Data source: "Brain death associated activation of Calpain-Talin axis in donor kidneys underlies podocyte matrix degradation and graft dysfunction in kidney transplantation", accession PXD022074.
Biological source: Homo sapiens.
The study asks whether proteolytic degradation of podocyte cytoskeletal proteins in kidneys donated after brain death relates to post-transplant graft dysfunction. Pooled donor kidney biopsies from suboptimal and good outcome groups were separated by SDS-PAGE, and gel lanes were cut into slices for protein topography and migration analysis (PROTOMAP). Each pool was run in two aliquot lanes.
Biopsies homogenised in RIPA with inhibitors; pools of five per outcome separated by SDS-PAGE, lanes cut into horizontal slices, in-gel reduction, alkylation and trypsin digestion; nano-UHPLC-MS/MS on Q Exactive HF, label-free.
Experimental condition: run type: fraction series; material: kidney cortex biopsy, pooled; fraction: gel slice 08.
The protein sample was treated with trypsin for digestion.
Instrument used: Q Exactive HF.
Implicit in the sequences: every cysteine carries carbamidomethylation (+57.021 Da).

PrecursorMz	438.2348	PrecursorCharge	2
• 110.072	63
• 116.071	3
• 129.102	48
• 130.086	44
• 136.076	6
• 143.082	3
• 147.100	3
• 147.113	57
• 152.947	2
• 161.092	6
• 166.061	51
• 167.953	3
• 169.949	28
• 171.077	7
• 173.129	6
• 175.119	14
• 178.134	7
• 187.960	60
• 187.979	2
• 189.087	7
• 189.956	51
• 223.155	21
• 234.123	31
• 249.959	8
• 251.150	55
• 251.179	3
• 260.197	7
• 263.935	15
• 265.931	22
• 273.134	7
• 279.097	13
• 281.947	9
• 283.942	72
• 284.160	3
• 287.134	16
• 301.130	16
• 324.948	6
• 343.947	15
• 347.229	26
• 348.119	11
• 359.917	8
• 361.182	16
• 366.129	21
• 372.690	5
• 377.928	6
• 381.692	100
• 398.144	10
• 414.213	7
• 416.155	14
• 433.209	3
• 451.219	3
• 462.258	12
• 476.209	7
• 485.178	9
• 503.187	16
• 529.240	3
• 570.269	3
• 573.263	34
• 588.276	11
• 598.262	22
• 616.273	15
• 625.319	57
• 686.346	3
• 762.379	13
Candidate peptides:
  IHYDSIK 99%
Calculated monoisotopic mass: 874.4549 Da
Mass error: +0.2 ppm
Explained intensity: 55%
Protein: Dimethylglycine dehydrogenase, mitochondrial (DMGDH, Q9UI17)
Position in protein: 108-114
Species: Homo sapiens
Observed mass: 874.455 Da
Stretches of unproven order: none
Identified fragments:
147.113: y1
260.197: y2
347.229: y3
462.258: y4
625.319: y5
762.379: y6
381.692: y6 2+
251.150: b2
414.213: b3
529.240: b4
616.273: b5
129.102: y1-H2O
130.086: y1-NH3
372.690: y6-H2O 2+
598.262: b5-H2O
223.155: a2
588.276: a5
273.134: internal HY-CO
279.097: internal YD
301.130: internal HY
348.119: internal YDS-H2O
366.129: internal YDS
416.155: internal HYD
503.187: internal HYDS
110.072: H immonium
136.076: Y immonium